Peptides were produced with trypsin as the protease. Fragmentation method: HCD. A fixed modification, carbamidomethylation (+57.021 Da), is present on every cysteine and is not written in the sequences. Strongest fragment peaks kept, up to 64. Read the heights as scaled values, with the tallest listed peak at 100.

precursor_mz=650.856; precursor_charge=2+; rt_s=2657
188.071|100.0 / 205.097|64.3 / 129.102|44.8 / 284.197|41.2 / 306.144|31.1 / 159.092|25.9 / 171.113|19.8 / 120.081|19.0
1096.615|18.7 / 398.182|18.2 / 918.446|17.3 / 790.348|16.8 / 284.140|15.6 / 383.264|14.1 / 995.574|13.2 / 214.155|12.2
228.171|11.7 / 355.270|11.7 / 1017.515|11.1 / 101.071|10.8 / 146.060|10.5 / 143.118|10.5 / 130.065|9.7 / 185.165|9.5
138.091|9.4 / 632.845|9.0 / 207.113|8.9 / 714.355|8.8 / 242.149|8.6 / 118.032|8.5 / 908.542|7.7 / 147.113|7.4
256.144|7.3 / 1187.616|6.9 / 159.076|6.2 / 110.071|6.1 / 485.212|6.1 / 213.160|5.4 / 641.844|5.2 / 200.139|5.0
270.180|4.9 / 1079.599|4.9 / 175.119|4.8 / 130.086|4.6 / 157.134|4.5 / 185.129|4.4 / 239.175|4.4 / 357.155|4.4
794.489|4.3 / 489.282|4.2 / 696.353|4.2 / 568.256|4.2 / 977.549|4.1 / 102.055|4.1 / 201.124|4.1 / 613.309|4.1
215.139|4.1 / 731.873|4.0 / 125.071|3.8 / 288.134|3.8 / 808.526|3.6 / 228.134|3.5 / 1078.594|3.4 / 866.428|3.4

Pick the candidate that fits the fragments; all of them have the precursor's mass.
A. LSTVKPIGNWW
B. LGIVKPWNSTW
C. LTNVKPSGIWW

Answer: B, LGIVKPWNSTW. Matches among the b and y ions: 4 for A, 13 for B and 4 for C.

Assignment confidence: 0.99
Peak labels: 143.12 = a(2), 159.09 = W immonium, 171.11 = b(2), 185.17 = internal IV-28, 205.10 = y(1), 213.16 = internal IV, 228.17 = internal VK, 256.14 = internal PW-28, 270.18 = internal GIV, 284.14 = internal PW, 284.20 = b(3), 288.13 = y(2)-18, 306.14 = y(2), 355.27 = a(4), 383.26 = b(4), 398.18 = internal PWN, 485.21 = internal PWNS, 489.28 = b(9)-18^2, 641.84 = parent-18^2, 790.35 = y(6), 794.49 = b(7), 908.54 = b(8), 918.45 = y(7), 977.55 = b(9)-18, 995.57 = b(9), 1017.52 = y(8), 1078.59 = b(10)-18, 1096.62 = b(10), 1187.62 = y(10)